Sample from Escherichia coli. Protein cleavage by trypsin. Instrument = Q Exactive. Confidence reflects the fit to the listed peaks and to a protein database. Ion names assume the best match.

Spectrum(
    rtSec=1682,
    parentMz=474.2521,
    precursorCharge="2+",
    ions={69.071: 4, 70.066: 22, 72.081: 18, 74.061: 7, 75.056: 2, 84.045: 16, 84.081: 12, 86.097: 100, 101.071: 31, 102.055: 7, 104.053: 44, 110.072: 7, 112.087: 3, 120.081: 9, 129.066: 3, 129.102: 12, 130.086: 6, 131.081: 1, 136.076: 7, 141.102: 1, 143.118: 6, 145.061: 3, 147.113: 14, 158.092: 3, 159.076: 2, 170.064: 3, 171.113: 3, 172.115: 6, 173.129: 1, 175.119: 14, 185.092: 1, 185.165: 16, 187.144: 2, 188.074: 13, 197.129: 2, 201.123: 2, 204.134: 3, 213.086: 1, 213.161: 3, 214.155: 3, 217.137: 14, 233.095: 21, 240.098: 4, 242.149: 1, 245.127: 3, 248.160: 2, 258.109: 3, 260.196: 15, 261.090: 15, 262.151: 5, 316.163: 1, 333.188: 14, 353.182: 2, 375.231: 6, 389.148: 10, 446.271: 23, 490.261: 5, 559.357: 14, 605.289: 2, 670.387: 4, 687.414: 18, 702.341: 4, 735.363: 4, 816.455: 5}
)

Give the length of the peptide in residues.
Residues: 8.

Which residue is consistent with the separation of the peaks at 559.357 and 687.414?
The residue mass of glutamine (Q) is 128.059, which matches the gap of 128.057.

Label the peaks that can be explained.
175.12	y1 +R
262.15	y2 +S
333.19	y3 +A
446.27	y4 +L
559.36	y5 +I
687.41	y6 +Q
816.46	y7 +E
261.09	b2 +ME
389.15	b3 +Q
158.09	y1-NH3
245.13	y2-NH3
316.16	y3-NH3
670.39	y6-NH3
233.10	a2
131.08	int. AS-CO
159.08	int. AS
214.16	int. QI-CO
240.10	int. EQ-H2O
242.15	int. QI
258.11	int. EQ
84.05	imm E-H2O
86.10	imm L/I
101.07	imm Q
102.06	imm E
104.05	imm M
112.09	imm R-NH3

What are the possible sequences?
MEQILASR
ID confidence: very high

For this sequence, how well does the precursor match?
A theoretical m/z of 474.2526 puts the error at -1.0 ppm.

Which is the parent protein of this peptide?
Lipoprotein NlpI (nlpI, P0AFB3), residues 47 to 54.